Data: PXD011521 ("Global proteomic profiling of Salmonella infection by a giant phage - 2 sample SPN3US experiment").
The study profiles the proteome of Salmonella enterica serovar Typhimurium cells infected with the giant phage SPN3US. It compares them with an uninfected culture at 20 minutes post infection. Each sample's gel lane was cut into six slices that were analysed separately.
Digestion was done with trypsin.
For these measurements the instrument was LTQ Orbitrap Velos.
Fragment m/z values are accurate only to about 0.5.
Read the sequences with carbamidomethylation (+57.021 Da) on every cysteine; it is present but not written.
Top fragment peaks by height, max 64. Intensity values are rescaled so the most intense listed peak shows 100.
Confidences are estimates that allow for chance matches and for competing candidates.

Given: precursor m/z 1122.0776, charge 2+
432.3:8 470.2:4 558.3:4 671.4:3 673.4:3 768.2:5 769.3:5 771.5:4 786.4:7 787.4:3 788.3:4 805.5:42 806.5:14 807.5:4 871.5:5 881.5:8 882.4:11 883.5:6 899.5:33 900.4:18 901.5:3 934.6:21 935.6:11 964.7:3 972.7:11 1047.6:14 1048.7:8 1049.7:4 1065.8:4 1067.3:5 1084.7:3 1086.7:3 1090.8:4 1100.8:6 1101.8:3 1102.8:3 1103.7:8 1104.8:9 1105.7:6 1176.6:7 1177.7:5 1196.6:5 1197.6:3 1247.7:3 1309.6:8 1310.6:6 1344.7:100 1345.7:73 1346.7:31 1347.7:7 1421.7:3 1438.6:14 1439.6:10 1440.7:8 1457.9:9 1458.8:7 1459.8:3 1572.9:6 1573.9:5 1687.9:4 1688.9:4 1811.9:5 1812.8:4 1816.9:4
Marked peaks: 432.3 (y(4)), 805.5 (y(7)), 934.6 (y(8)), 1047.6 (y(9)), 1176.6 (y(10)), 1247.7 (y(11)), 1344.7 (y(12)), 1457.9 (y(13)), 1572.9 (y(14)), 1687.9 (y(15)), 972.7 (y(17)++), 671.4 (b(5)), 786.4 (b(6)), 899.5 (b(7)), 1196.6 (b(10)), 1309.6 (b(11)), 1438.6 (b(12)), 1811.9 (b(15)), 768.2 (b(6)-H2O), 881.5 (b(7)-H2O), 882.4 (b(7)-NH3), 1421.7 (b(12)-NH3), 871.5 (a(7)), 806.5 (y(7) isotope), 883.5 (b(7)-NH3 isotope), 900.4 (b(7) isotope), 935.6 (y(8) isotope), 1048.7 (y(9) isotope), 1177.7 (y(10) isotope), 1197.6 (b(10) isotope), 1310.6 (b(11) isotope), 1345.7 (y(12) isotope), 1439.6 (b(12) isotope), 1458.8 (y(13) isotope), 1573.9 (y(14) isotope), 1688.9 (y(15) isotope), 1812.8 (b(15) isotope)
Best match: IWQQDDLPAELEPYISVVK (high)
Calculated mass: 2242.1522 Da
Backbone bonds with an ion: 11 of 18
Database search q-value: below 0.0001